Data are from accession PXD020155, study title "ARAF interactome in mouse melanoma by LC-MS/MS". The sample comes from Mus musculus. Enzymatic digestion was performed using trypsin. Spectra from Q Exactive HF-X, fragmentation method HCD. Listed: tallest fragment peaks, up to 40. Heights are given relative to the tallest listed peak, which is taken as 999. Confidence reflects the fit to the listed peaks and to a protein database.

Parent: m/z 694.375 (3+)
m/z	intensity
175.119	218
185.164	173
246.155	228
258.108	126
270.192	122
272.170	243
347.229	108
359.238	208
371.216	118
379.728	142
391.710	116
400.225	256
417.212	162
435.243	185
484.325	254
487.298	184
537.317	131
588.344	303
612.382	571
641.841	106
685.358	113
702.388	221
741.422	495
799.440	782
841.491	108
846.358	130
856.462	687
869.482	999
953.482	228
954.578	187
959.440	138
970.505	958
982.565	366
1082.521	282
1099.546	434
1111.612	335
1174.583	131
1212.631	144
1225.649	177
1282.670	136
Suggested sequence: IRTLQEQLENGPNTQLAR
Confidence: very high, 99%
Formula: C87H149N29O30
Share of listed intensity explained: 86%
Cleavages seen: 15 of 17
Source protein: Ribosome-binding protein 1 (Rrbp1, Q99PL5)
Observed mass: 2080.103 Da
Peaks accounted for:
175.119	218	y1
185.164	173	n/a
246.155	228	y2
258.108	126	internal QE
270.192	122	b2
272.170	243	n/a
347.229	108	n/a
359.238	208	y3
371.216	118	b6²⁺
379.728	142	n/a
391.710	116	y7-NH3²⁺
400.225	256	y7²⁺
417.212	162	n/a
435.243	185	b7²⁺
484.325	254	b4
487.298	184	y4
537.317	131	n/a
588.344	303	y5
612.382	571	b5
641.841	106	b11²⁺
685.358	113	y6-NH3
702.388	221	y6
741.422	495	b6
799.440	782	y7
841.491	108	a7
846.358	130	n/a
856.462	687	y8
869.482	999	b7
953.482	228	y9-NH3
954.578	187	n/a
959.440	138	n/a
970.505	958	y9
982.565	366	b8
1082.521	282	y10-NH3
1099.546	434	y10
1111.612	335	b9
1174.583	131	n/a
1212.631	144	y11
1225.649	177	b10
1282.670	136	b11